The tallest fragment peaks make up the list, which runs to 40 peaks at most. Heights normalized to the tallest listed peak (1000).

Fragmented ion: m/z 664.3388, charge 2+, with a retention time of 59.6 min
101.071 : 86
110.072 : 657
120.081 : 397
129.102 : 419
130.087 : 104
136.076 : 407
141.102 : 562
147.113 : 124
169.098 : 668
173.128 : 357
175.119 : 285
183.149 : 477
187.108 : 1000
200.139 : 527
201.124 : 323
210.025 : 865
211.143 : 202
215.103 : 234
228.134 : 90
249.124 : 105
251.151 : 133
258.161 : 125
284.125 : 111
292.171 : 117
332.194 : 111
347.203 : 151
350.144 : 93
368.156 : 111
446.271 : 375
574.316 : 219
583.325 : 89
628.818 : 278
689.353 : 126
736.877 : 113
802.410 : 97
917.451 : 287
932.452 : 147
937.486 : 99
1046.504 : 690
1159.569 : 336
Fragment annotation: 101.071 -> imm. Q; 129.102 -> y(1)-H2O; 130.087 -> y(1)-NH3; 141.102 -> a(2); 147.113 -> y(1); 169.098 -> b(2); 332.194 -> y(3); 574.316 -> y(5); 628.818 -> y(11)(2+); 689.353 -> y(6); 917.451 -> y(8); 1046.504 -> y(9); 1159.569 -> y(10)
Putative peptide: APIEDLDLEGQK
Est. probability: 0.99
Next best: none
PTMs: none; Elemental formula: C57H94N14O22; Monoisotopic mass: 1326.6667 Da; Error: -2.8 ppm; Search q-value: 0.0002; Measured neutral mass: 1326.663 Da

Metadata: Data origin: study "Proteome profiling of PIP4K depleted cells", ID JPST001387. The biological material was derived from Homo sapiens. Sample details: strain: U2OS; material: cells. Cleaved with trypsin. Instrument of acquisition: Q Exactive.